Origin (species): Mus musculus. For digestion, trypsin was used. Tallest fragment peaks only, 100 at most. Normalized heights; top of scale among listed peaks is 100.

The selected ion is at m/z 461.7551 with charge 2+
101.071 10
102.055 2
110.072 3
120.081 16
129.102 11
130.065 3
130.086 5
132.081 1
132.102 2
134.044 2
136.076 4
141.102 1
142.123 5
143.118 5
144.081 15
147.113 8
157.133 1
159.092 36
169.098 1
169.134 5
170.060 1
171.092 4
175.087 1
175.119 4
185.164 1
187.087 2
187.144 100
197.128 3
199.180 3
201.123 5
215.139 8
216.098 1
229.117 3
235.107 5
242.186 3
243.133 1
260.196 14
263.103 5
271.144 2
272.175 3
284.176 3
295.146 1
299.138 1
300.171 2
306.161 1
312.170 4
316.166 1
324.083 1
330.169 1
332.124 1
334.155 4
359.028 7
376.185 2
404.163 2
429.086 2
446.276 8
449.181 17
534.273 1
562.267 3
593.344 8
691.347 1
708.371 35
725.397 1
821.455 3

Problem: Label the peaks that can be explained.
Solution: 147.113 y1, 260.196 y2, 446.276 y3, 593.344 y4, 708.371 y5, 821.455 y6, 215.139 b2, 330.169 b3, 129.102 y1-H2O, 130.086 y1-NH3, 242.186 y2-H2O, 691.347 y5-NH3, 197.128 b2-H2O, 187.144 a2, 201.123 internal ID-CO, 229.117 internal ID, 235.107 internal DF-CO, 263.103 internal DF, 272.175 internal WL-CO, 300.171 internal WL, 306.161 internal FW-CO, 334.155 internal FW, 376.185 internal IDF, 449.181 internal DFW, 562.267 internal IDFW, 120.081 imm. F, 159.092 imm. W

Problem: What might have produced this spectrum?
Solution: TIDFWLK - 99%

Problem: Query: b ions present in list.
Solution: b2 and b3.

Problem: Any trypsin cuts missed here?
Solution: Missed cleavages: none.

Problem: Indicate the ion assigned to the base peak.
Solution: The peak at m/z 187.144 comes from a2, that is, the first 2 residues (TI), charge 1+, minus CO.

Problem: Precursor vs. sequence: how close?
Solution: The error is -0.4 ppm relative to the theoretical m/z of 461.7553.